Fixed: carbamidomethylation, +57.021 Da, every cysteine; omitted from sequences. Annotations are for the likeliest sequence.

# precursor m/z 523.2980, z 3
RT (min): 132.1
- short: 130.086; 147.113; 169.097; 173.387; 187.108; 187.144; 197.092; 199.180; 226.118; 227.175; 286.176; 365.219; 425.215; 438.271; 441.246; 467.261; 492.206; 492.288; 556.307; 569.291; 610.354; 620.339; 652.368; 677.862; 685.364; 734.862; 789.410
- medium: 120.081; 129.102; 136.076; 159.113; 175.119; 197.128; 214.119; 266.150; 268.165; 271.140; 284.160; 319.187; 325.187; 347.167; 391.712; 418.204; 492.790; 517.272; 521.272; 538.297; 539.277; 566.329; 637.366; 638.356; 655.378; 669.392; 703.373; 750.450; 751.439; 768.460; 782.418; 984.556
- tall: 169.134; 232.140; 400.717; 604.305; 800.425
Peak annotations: 159.113 (int VS-CO) | 169.097 (int VS-H2O) | 169.134 (int PV-CO) | 175.119 (y(1)+) | 187.108 (int VS) | 197.092 (b(2)-NH3+) | 197.128 (int PV) | 214.119 (b(2)+) | 232.140 (y(2)+) | 266.150 (int PVS-H2O) | 268.165 (int LTA-H2O) | 271.140 (b(3)+) | 284.160 (int PVS) | 286.176 (int LTA) | 347.167 (y(3)+) | 391.712 (y(8)-H2O++) | 400.717 (y(8)++) | 418.204 (y(4)+) | 517.272 (y(5)+) | 566.329 (b(6)-H2O+) | 569.291 (int PVSVAD) | 604.305 (y(6)+) | 637.366 (b(7)-H2O+) | 638.356 (b(7)-NH3+) | 655.378 (b(7)+) | 685.364 (y(7)-H2O+) | 703.373 (y(7)+) | 750.450 (b(8)-H2O+) | 751.439 (b(8)-NH3+) | 768.460 (b(8)+) | 782.418 (y(8)-H2O+) | 800.425 (y(8)+) | 984.556 (y(10)+)
Interpretation: VNGVLTALPVSVADGR (firm)
Calculated monoisotopic mass: 1566.8730 Da | Precursor mass error: -0.5 ppm | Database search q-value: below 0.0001 | Stretches of unproven order: V1-N2, V4-T6

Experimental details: Sample details: organism: human gut microbiota; material: fecal microbes (stool). Proteolysis: trypsin. Tandem mass spectra were obtained on Orbitrap Fusion by means of HCD fragmentation.